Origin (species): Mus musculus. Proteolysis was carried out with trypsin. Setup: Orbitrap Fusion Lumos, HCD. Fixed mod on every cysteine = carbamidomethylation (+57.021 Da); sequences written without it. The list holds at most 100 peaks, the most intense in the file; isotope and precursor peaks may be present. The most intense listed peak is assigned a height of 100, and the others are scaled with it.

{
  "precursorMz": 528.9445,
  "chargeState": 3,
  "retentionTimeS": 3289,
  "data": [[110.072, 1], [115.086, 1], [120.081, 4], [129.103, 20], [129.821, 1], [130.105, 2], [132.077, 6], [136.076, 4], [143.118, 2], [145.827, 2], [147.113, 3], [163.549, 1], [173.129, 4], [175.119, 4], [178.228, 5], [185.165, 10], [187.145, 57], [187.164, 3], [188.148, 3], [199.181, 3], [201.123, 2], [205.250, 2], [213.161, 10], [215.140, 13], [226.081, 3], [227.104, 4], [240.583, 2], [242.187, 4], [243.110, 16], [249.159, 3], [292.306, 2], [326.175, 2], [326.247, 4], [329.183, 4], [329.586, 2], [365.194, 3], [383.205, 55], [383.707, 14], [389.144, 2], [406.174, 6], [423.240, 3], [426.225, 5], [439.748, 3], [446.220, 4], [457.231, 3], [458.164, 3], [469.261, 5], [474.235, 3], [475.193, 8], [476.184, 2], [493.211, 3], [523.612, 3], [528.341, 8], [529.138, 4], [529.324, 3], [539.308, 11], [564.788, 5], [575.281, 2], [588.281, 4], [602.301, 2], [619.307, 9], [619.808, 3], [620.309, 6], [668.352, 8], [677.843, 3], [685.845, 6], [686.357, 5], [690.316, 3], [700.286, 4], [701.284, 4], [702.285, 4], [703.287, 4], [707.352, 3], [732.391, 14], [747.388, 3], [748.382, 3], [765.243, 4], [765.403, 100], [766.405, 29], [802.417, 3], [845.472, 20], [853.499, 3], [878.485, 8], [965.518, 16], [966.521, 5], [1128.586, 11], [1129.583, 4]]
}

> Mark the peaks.
175.119 y(1)
426.225 y(3)
539.308 y(4)
668.352 y(5)
765.403 y(6)
383.205 y(6)^2+
878.485 y(7)
439.748 y(7)^2+
965.518 y(8)
1128.586 y(9)
564.788 y(9)^2+
685.845 y(11)^2+
215.140 b(2)
329.183 b(3)
747.388 y(6)-H2O
748.382 y(6)-NH3
602.301 b(5)-H2O
690.316 b(6)-NH3
802.417 b(7)-H2O
187.145 a(2)
173.129 internal SI-CO
201.123 internal SI
227.104 internal PE
243.110 internal NQ
365.194 internal INH
406.174 internal NQY
110.072 H immonium
136.076 Y immonium
188.148 a(2) isotope
383.707 y(6)^2+ isotope
766.405 y(6) isotope
966.521 y(8) isotope
1129.583 y(9) isotope

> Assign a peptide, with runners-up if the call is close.
TLNQYSIPEINHR
Match confidence: very strong, 99%
Next best: n/a
Probably co-isolated: VIILGDSGVGK, 2+, precursor 529.32. Ions: y(1) 147.113, b(2) 213.161, b(3) 326.247, y(7) 619.307, y(8) 732.391, y(9) 845.472